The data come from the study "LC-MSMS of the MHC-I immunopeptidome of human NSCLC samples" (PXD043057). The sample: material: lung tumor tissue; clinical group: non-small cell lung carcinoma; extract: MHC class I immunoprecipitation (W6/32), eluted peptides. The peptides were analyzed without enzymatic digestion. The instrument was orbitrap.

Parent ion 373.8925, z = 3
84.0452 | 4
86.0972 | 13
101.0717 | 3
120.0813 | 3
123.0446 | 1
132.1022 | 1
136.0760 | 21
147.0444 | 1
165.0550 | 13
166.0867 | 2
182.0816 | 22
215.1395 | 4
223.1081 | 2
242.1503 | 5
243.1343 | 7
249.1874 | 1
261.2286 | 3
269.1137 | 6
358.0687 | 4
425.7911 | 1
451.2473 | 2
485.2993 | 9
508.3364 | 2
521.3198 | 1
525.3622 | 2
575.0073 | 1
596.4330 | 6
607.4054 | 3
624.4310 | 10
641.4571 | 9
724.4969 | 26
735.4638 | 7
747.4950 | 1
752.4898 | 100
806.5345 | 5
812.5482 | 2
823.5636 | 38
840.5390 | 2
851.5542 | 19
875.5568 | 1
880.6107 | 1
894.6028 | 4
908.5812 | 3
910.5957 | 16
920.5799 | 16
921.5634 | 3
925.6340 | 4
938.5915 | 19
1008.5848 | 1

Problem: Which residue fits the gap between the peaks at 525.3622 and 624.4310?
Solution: A residue mass of 99.0684, that of valine (V), matches the observed gap of 99.0688.

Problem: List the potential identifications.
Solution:
  RRVLVQVSY (0.98)

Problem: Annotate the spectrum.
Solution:
84.0452 → Imm-Q-NH3
86.0972 → Imm-L/I
101.0717 → Imm-Q
136.0760 → Imm-Y
182.0816 → y1+
269.1137 → y2+
508.3364 → b4-NH3+
525.3622 → b4+
596.4330 → a5+
607.4054 → b5-NH3+
624.4310 → b5+
724.4969 → a6+
735.4638 → b6-NH3+
752.4898 → b6+
823.5636 → a7+
851.5542 → b7+
910.5957 → a8+
920.5799 → b8-H2O+
921.5634 → b8-NH3+
938.5915 → b8+

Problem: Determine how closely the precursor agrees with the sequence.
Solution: The mass error is -0.3 ppm, as the calculated m/z is 373.8926.